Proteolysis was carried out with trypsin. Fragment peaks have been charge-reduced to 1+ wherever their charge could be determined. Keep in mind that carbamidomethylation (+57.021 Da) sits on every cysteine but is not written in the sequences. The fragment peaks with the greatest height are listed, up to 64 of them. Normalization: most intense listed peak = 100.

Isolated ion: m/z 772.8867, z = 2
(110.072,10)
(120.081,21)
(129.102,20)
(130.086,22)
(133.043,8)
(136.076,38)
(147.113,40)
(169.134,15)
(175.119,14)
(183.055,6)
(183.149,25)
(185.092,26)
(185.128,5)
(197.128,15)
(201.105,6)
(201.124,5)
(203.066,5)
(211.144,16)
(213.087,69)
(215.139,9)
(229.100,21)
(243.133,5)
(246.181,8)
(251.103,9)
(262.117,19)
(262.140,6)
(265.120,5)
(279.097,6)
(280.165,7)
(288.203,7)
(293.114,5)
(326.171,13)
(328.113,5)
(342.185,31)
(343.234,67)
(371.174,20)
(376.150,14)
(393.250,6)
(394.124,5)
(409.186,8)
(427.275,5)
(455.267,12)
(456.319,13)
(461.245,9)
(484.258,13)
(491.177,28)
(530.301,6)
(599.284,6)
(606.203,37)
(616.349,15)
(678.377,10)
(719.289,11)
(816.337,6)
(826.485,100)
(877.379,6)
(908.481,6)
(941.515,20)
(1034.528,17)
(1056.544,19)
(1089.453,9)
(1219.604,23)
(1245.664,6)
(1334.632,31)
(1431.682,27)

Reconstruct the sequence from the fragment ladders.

Converting the precursor at m/z 772.8867 (2+) to neutral mass gives 1543.759 Da.

y ions: C-terminus first, starting mass water plus a proton (19.018):
y1 147.113: +128.095 = K
y2 246.181: +99.068 = V
y3 343.234: +97.053 = P
y4 456.319: +113.085 = L/I
y5 616.349: +160.030 = C(+57.02)
y7 826.485: +210.136 = a mass that would fit L/I + P
y8 941.515: +115.030 = D
y9 1056.544: +115.029 = D
y10 1219.604: +163.060 = Y
y11 1334.632: +115.028 = D
y12 1431.682: +97.050 = P
Taking the last y ion from MH+ leaves 113.08 = L/I

The b series is read from the N-terminus and starts from a proton (1.007):
b2 211.144: +210.137 = a mass that would fit L/I + P
b3 326.171: +115.027 = D
b(n) 719.289: +393.118 = unidentified residues
b(n) 816.337: +97.048 = P
b(n) 1089.453: +273.116 = a mass that would fit C(+57.02) + L/I, or S + W

The complement of y 616.349 lies 113.09 from b 816.337: L/I

The assignment is IPDYDDPLCLPVK, and calculation gives its mass as 1543.759 Da. The ladders do not distinguish L from I.

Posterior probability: 99%
Peak annotations: 129.102 [y1-H2O], 130.086 [y1-NH3], 133.043 [imm. C(cam)], 136.076 [imm. Y], 147.113 [y1], 169.134 [int. PV-CO], 183.149 [a2], 185.092 [int. PD-CO], 197.128 [int. PV], 211.144 [b2], 213.087 [int. PD], 246.181 [y2], 251.103 [int. DY-CO], 279.097 [int. DY], 326.171 [b3], 328.113 [int. DDP], 343.234 [y3], 371.174 [int. PLC], 376.150 [int. PDY], 394.124 [int. DYD], 456.319 [y4], 484.258 [int. PLCL], 491.177 [int. PDYD], 606.203 [int. PDYDD], 616.349 [y5], 719.289 [b6], 816.337 [b7], 826.485 [y7], 941.515 [y8], 1056.544 [y9], 1089.453 [b9], 1219.604 [y10], 1334.632 [y11], 1431.682 [y12]